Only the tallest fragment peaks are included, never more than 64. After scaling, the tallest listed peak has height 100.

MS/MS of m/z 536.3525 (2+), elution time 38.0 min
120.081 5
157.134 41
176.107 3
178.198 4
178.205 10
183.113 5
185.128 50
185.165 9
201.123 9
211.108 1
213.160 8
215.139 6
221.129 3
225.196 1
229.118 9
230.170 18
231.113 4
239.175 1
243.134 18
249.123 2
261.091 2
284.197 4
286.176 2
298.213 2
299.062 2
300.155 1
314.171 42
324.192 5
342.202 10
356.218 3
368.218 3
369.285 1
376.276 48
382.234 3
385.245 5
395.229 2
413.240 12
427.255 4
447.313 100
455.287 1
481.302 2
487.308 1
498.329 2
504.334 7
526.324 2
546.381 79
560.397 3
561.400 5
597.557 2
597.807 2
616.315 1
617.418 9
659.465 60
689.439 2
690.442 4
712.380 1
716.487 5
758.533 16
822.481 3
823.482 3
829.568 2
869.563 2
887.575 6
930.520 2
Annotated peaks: 376.28 = y1+ +K[TMT6plex], 447.31 = y2+ +A, 546.38 = y3+ +V, 659.47 = y4+ +L, 758.53 = y5+ +V, 887.58 = y6+ +E, 185.13 = b2+ +AL, 314.17 = b3+ +E, 413.24 = b4+ +V, 526.32 = b5+ +L, 869.56 = y6-H2O+, 395.23 = b4-H2O+, 157.13 = a2+, 286.18 = a3+, 385.25 = a4+, 498.33 = a5+, 185.17 = int. VL-CO, 201.12 = int. EV-CO, 211.11 = int. EV-H2O, 213.16 = int. VL, 215.14 = int. LE-CO, 229.12 = int. EV, 243.13 = int. LE, 284.20 = int. LVA, 324.19 = int. LEV-H2O, 342.20 = int. LEV, 455.29 = int. LEVL, 230.17 = intact tag
Proposed peptides:
* ALEVLVAK[TMT6plex]	99%
PTMs: a TMT 6/10/11-plex tag on K8
Mass error: +0.2 ppm
Cleavages seen: 6 of 7
Taxon: Mus musculus

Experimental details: Sampled organism(s): Mus musculus. Liver lysed in 8 M urea/TEAB, digested with LysC and trypsin, TMT 10-plex labelled, basic pH reverse-phase fractionation into 24 fractions, each run 2 h on Easy nLC 1200 with Orbitrap Fusion Lumos, HCD MS2. Sample details: run type: fraction series; material: liver; genotype: Hlcs floxed; time: 24 h fasted; tmt mix: eGFP-injected control and iCre-injected Hlcs liver knockout; fraction: 2. Proteolysis was carried out with trypsin. MS2 spectra: HCD, acquired on Orbitrap Fusion Lumos.